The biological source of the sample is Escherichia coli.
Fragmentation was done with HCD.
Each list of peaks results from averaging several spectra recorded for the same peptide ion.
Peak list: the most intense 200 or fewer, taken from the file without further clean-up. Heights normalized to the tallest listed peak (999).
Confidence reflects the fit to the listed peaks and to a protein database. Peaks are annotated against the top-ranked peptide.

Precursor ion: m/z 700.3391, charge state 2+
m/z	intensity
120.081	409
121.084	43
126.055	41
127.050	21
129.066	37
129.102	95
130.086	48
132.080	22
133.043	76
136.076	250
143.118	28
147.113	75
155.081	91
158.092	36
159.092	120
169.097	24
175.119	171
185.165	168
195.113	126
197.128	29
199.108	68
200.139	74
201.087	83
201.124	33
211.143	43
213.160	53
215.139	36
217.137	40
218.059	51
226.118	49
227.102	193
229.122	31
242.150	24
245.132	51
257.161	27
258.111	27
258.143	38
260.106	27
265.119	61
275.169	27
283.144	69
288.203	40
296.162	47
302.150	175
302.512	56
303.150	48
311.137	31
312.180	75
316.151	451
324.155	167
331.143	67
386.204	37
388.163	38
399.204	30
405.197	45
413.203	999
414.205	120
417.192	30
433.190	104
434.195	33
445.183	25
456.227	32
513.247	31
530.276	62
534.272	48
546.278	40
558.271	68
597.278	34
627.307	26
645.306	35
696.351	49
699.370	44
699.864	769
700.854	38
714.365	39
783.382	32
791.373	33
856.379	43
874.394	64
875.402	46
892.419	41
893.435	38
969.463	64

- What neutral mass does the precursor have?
  1398.664 Da = 2 × (m/z − 1.00728).

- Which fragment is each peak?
  316.15: y_3 +PEA
413.20: y_4 +P
218.06: b_2 +C(cam)G
331.14: b_3 +I
388.16: b_4 +G
445.18: b_5 +G
558.27: b_6 +I
714.37: b_8 +GV
874.39: b_9 +C(cam)
201.09: y_2-H2O
597.28: b_7-H2O
696.35: b_8-H2O
856.38: b_9-H2O
969.46: b_10-H2O
133.04: a_1
417.19: a_5
530.28: a_6
324.16: int PPE
414.21: y_4 13C
875.40: b_9 13C

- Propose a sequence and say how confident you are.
  C(cam)GIGGIGVC(cam)LPPEA
P(correct): 99%
Other possibilities: none in contention